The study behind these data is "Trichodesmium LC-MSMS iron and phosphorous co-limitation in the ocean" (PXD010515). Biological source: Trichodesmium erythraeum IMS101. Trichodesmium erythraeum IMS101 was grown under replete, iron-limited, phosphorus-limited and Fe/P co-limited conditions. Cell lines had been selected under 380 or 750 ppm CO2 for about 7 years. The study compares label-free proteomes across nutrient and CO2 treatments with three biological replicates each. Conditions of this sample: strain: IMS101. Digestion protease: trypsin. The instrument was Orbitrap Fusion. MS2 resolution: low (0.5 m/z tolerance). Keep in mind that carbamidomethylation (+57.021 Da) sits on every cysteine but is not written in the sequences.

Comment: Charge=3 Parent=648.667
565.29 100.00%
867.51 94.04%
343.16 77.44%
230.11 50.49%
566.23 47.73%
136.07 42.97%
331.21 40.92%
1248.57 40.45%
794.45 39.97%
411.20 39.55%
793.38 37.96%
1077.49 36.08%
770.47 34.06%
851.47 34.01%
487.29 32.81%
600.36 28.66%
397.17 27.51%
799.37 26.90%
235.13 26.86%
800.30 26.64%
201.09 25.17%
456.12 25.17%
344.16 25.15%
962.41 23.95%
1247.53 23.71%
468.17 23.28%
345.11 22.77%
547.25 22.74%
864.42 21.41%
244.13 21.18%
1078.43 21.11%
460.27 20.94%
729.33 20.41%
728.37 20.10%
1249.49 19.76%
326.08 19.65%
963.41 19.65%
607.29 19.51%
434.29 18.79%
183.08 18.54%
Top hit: INDLLQGLDYAYPHSPK - secure, 99%
PTMs: none
Molecular formula: C89H134N22O27
Calculated monoisotopic mass: 1942.9789 Da
Intensity explained: 54%
Protein match: FIST C-domain domain-containing protein (Tery_3390, Q10Z33)
Protein positions: 146-162
Protein's organism: Trichodesmium erythraeum
Stretches of unproven order: I1-D3, L5-Q6, G7-L8, P16-K17
What each peak is: y5 565.29, b8 867.51, b3 343.16, y5 13C 566.23, immonium Y 136.07, y3 331.21, y9 1077.49, y7 799.37, y4++ 235.13, b4 456.12, y8 962.41, y11 1247.53, y4 468.17, y5-H2O 547.25, y2 244.13, y9 13C 1078.43, y6 728.37, b3-NH3 326.08, b8++ 434.29